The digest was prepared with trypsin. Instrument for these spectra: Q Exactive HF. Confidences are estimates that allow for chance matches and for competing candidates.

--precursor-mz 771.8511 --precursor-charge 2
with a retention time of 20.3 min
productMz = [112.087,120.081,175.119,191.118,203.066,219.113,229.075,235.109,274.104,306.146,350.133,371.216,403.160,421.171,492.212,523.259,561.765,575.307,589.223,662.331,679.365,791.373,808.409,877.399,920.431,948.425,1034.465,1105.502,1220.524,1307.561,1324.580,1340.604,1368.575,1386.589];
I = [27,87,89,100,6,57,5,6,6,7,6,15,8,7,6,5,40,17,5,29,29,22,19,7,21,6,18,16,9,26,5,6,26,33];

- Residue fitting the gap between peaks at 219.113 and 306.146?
  Gap 87.033: serine (S), residue mass 87.032.

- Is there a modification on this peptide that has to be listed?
  Nope.

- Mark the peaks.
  {"y1 +R": 175.119, "y6": 679.365, "y7 +E": 808.409, "y10(2+) +ANE": 561.765, "y12 +SD": 1324.580, "b2 +AF": 219.113, "b3 +S": 306.146, "b4 +D": 421.171, "b5 +A": 492.212, "b13": 1368.575, "y3-NH3": 371.216, "y5-NH3": 575.307, "y6-NH3": 662.331, "y7-NH3": 791.373, "y8-NH3": 920.431, "y9-NH3": 1034.465, "y10-NH3": 1105.502, "y11-NH3": 1220.524, "y12-NH3": 1307.561, "b4-H2O": 403.160, "b6-NH3": 589.223, "a2": 191.118, "SD internal": 203.066, "FS internal": 235.109, "SDA internal": 274.104, "FSD internal": 350.133, "imm R-NH3": 112.087, "imm F": 120.081}

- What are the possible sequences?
  AFSDANEESGFGRR [near certain]

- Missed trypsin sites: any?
  Count: 1. Location: after R13.

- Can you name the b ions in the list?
  b2, b3, b4, b5 and b13.

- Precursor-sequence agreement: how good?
  The theoretical m/z is 771.8502, which gives an error of +1.1 ppm.